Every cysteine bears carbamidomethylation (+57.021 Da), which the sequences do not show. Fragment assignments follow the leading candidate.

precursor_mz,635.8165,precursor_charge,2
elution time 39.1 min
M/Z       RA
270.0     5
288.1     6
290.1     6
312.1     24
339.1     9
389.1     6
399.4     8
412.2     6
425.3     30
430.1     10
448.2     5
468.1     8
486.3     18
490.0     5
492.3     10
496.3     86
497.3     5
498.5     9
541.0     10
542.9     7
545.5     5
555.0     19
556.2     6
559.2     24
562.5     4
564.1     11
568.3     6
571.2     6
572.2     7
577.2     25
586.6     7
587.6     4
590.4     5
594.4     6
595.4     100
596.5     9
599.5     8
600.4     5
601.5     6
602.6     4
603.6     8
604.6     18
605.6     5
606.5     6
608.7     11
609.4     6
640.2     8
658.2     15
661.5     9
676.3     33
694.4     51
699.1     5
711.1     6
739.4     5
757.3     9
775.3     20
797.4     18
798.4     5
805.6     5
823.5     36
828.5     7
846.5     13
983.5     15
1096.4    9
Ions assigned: 312.1 -> y2 +HR, 425.3 -> y3 +L, 496.3 -> y4 +A, 595.4 -> y5 +V, 694.4 -> y6 +V, 823.5 -> y7 +E, 983.5 -> y8 +C, 492.3 -> y8^2, 542.9 -> y9^2 +T, 288.1 -> b3 +[Formyl]-TGT, 448.2 -> b4 +C, 577.2 -> b5 +E, 676.3 -> b6 +V, 775.3 -> b7 +V, 846.5 -> b8 +A, 1096.4 -> b10 +LH, 805.6 -> y7-H2O, 270.0 -> b3-H2O, 430.1 -> b4-H2O, 559.2 -> b5-H2O, 658.2 -> b6-H2O, 757.3 -> b7-H2O, 828.5 -> b8-H2O, 497.3 -> y4+i, 596.5 -> y5+i
ID: [Formyl]-TGTCEVVALHR
Assignment confidence: more likely than not, 80%
Other contenders: T[Formyl]GTCEVVALHR - less likely, 10%
Observed mass: 1269.618 Da

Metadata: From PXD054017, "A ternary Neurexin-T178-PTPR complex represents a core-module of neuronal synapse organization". Organisms in this study: Mus musculus and Rattus norvegicus. The enzyme used for digestion was trypsin. Fragmentation type: CID. Expect fragment mass errors of up to 0.5 m/z.